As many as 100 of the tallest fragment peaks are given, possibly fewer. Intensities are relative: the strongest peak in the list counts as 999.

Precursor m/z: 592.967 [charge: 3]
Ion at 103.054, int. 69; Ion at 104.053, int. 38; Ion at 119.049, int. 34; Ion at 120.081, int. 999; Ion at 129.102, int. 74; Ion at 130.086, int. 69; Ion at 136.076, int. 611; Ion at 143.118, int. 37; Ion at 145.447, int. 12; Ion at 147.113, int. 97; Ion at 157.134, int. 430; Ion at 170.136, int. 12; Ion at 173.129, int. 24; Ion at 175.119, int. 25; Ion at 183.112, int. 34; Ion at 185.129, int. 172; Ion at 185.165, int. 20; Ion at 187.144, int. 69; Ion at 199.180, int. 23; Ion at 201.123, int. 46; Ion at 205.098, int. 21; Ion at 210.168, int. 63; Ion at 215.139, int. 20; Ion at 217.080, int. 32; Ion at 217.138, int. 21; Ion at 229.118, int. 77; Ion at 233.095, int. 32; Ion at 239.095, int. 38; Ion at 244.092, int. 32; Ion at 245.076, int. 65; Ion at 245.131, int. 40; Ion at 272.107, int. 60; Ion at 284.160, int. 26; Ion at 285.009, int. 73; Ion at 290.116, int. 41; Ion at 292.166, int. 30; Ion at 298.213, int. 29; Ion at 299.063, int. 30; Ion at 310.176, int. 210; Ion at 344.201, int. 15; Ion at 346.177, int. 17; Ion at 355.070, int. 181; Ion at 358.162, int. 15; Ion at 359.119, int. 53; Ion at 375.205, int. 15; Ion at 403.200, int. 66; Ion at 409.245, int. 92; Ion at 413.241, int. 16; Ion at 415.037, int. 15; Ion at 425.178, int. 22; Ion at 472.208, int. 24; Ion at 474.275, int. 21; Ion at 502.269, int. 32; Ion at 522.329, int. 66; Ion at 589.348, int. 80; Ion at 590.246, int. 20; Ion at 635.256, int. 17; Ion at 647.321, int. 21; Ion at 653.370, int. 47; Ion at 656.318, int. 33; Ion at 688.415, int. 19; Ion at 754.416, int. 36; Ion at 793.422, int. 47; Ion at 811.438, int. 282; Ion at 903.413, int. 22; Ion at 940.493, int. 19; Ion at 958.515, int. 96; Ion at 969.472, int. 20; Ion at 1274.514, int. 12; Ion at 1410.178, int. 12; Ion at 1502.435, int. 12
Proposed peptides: {"ALLDENYFGTMLVYK": "confident, 99%"}
Modified residues: none | Molecular formula: C83H125N17O24S | Monoisotopic mass: 1775.8804 Da | Bonds covered: 11 of 14 | Taxon: Bacillus subtilis | Precursor neutral mass: 1775.879 Da | Order not shown by the fragments: A1-L2, E5-Y7
Fragment assignments: F immonium 120.081 | Y immonium 136.076 | a2 157.134 | y7 811.438 | y2 310.176 | b2 185.129 | y1 147.113 | y8 958.515 | y3 409.245 | int. LD 229.118 | y1-H2O 129.102 | y1-NH3 130.086 | int. GTML 403.200 | y4 522.329 | int. DE 245.076 | int. GTM-H2O 272.107 | int. DEN 359.119 | y7-H2O 793.422 | y5 653.370 | int. LD-CO 201.123 | int. GTM 290.116 | int. ML 245.131 | M immonium 104.053 | y6 754.416 | int. DE-CO 217.080 | int. TM 233.095 | int. EN 244.092 | y2-H2O 292.166 | b3 298.213 | int. FG 205.098 | int. ML-CO 217.138 | y8-H2O 940.493 | int. TML 346.177 | b4 413.241 | int. LDE 358.162 | int. MLV 344.201

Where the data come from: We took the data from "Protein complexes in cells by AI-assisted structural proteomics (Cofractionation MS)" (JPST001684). The analysed material came from Bacillus subtilis subsp. subtilis str. 168. The proteins had been digested by trypsin. Source instrument: Q Exactive.